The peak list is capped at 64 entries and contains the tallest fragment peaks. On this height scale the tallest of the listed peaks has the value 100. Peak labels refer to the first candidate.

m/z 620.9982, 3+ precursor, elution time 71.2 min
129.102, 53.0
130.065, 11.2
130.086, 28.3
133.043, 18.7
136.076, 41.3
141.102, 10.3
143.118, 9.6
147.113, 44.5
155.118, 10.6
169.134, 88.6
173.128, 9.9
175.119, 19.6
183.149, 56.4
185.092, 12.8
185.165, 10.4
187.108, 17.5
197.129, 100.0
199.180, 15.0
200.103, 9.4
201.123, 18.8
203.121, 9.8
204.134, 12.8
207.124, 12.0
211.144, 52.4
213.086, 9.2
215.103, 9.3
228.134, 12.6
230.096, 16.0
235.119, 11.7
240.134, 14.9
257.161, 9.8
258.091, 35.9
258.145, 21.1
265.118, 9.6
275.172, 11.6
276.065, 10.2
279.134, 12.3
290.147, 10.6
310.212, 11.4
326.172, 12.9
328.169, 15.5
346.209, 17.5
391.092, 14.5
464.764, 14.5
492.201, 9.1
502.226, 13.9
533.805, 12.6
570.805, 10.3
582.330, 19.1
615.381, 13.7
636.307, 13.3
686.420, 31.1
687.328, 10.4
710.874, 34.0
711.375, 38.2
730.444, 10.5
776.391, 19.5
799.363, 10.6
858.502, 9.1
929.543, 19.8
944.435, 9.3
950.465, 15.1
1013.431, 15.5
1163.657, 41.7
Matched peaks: 129.102 (y1-H2O), 130.086 (y1-NH3), 133.043 (C(cam) immonium), 147.113 (y1), 183.149 (a2), 211.144 (b2), 257.161 (y2-H2O), 258.145 (y2-NH3), 275.172 (y2), 310.212 (b3), 328.169 (PVM internal), 346.209 (y3), 492.201 (PC(cam)PH internal), 533.805 (y10^2+), 582.330 (y11^2+), 710.874 (y13^2+), 711.375 (y13^2+ M+1), 730.444 (y7), 776.391 (y14^2+), 858.502 (y8), 929.543 (y9), 1163.657 (y11)
Proposed peptide: LPVMPC(cam)PHAQALSIAQK [near certain]
Modifications: carbamidomethylation on C6
Elemental formula: C82H137N23O22S2
Matched intensity: 42%
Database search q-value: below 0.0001
Source protein: N-acetylneuraminate lyase (npl, A0A8C4FB75)

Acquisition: Species of origin: Dicentrarchus labrax. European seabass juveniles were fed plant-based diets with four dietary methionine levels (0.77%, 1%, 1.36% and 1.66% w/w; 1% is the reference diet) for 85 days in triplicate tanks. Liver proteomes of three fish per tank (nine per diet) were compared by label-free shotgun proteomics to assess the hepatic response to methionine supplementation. Sample details: material: liver; time: 85 days of feeding. Enzymatic digestion was performed using trypsin. Tandem mass spectra were obtained on Q Exactive.